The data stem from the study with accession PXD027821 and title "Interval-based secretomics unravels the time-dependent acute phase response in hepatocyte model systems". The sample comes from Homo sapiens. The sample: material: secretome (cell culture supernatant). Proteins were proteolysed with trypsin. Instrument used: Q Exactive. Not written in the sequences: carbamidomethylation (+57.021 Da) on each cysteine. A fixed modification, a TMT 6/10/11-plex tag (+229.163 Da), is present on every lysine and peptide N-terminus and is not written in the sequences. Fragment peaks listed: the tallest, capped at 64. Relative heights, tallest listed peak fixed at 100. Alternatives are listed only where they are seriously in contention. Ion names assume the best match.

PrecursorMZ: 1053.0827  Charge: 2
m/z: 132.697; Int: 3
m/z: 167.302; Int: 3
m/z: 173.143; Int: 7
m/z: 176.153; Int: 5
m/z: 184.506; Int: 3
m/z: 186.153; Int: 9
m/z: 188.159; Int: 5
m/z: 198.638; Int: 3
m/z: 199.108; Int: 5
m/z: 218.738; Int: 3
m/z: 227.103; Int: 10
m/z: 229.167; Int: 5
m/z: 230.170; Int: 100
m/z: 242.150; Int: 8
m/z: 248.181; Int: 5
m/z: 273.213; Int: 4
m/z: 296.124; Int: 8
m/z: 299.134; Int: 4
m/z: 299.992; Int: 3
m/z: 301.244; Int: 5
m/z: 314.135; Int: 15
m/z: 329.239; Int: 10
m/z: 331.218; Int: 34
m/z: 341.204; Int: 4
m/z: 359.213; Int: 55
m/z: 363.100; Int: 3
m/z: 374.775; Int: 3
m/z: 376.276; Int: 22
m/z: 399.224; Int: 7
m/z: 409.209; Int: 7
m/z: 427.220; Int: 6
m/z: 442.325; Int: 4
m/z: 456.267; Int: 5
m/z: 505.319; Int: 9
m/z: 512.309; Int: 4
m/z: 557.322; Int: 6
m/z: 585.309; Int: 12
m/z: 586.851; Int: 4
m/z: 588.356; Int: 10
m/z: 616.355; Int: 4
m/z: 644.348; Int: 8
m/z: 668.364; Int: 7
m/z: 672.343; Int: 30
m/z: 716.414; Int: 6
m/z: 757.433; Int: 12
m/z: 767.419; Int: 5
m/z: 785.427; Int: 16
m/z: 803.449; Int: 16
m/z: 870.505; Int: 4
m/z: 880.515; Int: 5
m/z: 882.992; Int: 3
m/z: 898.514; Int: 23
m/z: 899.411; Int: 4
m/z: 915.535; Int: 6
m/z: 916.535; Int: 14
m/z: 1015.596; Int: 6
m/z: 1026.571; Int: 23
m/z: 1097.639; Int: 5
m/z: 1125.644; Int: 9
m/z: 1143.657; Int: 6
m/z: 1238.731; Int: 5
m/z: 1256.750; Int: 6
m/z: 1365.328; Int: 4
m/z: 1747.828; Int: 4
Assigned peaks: 230.170 (intact tag), 359.213 (b1+), 331.218 (a1+), 672.343 (b4+), 898.514 (b6+), 1026.571 (b7+), 376.276 (y1+), 803.449 (y5-CH4SO+), 785.427 (b5+), 314.135 (PES internal), 916.535 (y6-CH4SO+), 757.433 (a5+), 585.309 (b3+), 588.356 (y3-CH4SO+), 1125.644 (b8+), 505.319 (y2+), 644.348 (a4+), 296.124 (PES-H2O internal), 668.364 (PESILQ internal), 1015.596 (y7-CH4SO+), 427.220 (PESI internal), 1256.750 (y9-CH4SO+), 716.414 (y4-CH4SO+), 1143.657 (y8-CH4SO+), 557.322 (a3+), 1238.731 (b9+), 456.267 (b2+), 767.419 (b5-H2O+), 1097.639 (a8+)
Interpretation: EPESILQVLSQM[Oxidation]EK [very high]
Calculated monoisotopic mass: 2104.1492 Da | Bond coverage: 11 of 13 | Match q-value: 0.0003 | From protein: Aspartate aminotransferase, cytoplasmic (GOT1, P17174) | Residues: 277-290 | Taxon: Homo sapiens | Neutral mass: 2104.151 Da